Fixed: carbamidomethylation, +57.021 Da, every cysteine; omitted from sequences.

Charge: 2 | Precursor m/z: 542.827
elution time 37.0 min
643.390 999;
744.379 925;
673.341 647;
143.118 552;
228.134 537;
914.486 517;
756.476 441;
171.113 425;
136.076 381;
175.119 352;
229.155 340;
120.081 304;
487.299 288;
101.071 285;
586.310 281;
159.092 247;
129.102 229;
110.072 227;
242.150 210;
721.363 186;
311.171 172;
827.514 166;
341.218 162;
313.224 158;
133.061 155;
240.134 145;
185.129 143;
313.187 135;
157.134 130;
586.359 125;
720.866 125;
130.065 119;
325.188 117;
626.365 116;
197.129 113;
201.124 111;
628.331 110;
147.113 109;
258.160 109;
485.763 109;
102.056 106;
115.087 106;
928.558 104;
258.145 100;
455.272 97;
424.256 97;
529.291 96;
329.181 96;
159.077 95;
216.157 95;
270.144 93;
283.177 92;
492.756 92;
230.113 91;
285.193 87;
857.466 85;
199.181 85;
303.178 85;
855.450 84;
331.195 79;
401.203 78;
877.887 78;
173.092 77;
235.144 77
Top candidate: VGTALGVALQR [0.99]
PTMs: none; Molecular formula: C47H85N15O14; Bond coverage: 7 of 10; From protein: Conserved hypothetical alanine and leucine rich protein (Rv3603c, O06279); Residues: 22-32; Organism: Mycobacterium tuberculosis; Order not fixed by the main ion series: V1-G2, G6-V7, A8-L9
Fragment ions:
101.071  Imm-Q
129.102  a2
175.119  y1
228.134  internal GVA
230.113  internal GTA
240.134  b3-H2O
242.150  internal ALG
258.145  b3
303.178  y2
311.171  b4-H2O
313.187  internal ALQ
329.181  b4
341.218  internal ALGV
424.256  b5-H2O
487.299  y4
626.365  y6-NH3
643.390  y6
756.476  y7
827.514  y8
928.558  y9

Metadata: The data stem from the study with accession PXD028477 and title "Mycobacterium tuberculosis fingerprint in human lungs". Species listed for the study: Homo sapiens and Mycobacterium tuberculosis H37Rv. Recorded for this sample: material: exhaled breath condensate; extract: total protein, trypsin digest. Proteins were proteolysed with trypsin. The measurements were made on Q Exactive HF-X.